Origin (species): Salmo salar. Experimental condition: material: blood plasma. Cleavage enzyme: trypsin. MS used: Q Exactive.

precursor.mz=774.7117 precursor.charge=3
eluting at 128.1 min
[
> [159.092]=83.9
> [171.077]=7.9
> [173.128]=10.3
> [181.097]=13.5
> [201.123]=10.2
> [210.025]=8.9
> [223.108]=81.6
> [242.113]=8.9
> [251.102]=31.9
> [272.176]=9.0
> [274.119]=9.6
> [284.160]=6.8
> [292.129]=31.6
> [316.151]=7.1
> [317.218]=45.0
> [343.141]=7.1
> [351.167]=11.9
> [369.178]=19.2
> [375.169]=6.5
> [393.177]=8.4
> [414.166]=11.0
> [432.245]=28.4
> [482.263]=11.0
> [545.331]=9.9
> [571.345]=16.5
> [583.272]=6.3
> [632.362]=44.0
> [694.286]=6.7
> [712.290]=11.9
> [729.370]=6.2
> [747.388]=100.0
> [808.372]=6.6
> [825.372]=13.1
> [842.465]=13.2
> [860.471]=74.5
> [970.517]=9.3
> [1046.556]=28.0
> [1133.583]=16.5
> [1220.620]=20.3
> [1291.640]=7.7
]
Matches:
  SYYQTSISTASSWLDSIDGLK (firm)
Explained intensity: 82%
Backbone bonds with an ion: 11 of 20
Source protein: Apolipoprotein C-II (LOC106605686, A0A1S3RXS9)
Residues: 127-147
Residues whose order the peaks leave open: S1-Y2, Q4-A10, G19-K21
Assignments: {"y(7)": 747.388, "imm. W": 159.092, "a(2)": 223.108, "y(8)": 860.471, "y(3)": 317.218, "y(6)": 632.362, "b(2)": 251.102, "YQ internal": 292.129, "y(4)": 432.245, "y(9)": 1046.556, "y(11)": 1220.620, "y(10)": 1133.583, "y(8)-H2O": 842.465, "b(7)-H2O": 825.372, "b(6)-H2O": 712.290, "b(3)": 414.166, "SI-CO internal": 173.128, "SI internal": 201.123, "y(5)": 545.331, "SW internal": 274.119, "YQT internal": 393.177, "LDS internal": 316.151, "YQT-H2O internal": 375.169, "y(7)-H2O": 729.370}